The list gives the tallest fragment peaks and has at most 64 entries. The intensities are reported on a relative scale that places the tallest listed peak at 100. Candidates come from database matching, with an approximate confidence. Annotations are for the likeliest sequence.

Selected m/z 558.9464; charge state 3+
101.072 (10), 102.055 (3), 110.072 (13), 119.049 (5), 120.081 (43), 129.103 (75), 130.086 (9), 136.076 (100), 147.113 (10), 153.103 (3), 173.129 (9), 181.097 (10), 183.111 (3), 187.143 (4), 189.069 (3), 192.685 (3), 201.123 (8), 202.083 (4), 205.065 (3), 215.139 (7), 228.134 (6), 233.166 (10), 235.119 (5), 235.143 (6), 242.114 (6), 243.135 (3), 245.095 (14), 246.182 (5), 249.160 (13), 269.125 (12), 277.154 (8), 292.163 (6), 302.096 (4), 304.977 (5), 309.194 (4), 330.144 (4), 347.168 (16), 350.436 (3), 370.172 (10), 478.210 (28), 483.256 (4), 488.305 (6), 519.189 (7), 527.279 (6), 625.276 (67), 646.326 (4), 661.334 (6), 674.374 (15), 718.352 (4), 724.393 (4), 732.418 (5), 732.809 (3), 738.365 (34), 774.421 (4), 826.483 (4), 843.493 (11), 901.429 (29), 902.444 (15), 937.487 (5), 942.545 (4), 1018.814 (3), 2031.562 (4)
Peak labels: immonium F 120.081, immonium Y 136.076, internal TL-28 187.143, internal TL 215.139, internal LY-28 249.160, internal PGN 269.125, internal LY 277.154, b2 292.163, y3-17 330.144, y3 347.168, internal PGNT 370.172, y4 478.210, internal PGNTL 483.256, y5 625.276, internal PGNTLY 646.326, b6 661.334, y6 738.365, b7 774.421, y7 901.429, b8 937.487
Candidate: YKPGNTLYLFMDGR
Reliability: confident
Molecular formula: C77H115N19O21S
Precursor mass error: -3.7 ppm
Bonds covered: 7 of 13
Protein: Ribosome maturation factor RimM (rimM, O31740)
Species: Bacillus subtilis
Precursor neutral mass: 1673.817 Da
Order not shown by the fragments: Y1-K2, P3-T6, D12-R14

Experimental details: The sample analysed here came from Bacillus subtilis subsp. subtilis str. 168. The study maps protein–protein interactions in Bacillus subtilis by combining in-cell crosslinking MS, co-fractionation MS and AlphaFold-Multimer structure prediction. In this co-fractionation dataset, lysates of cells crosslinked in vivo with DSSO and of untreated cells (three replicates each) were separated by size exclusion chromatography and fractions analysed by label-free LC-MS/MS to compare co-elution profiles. The sample: strain: 168. Peptides were generated by digestion with trypsin. Analysis was carried out on Q Exactive.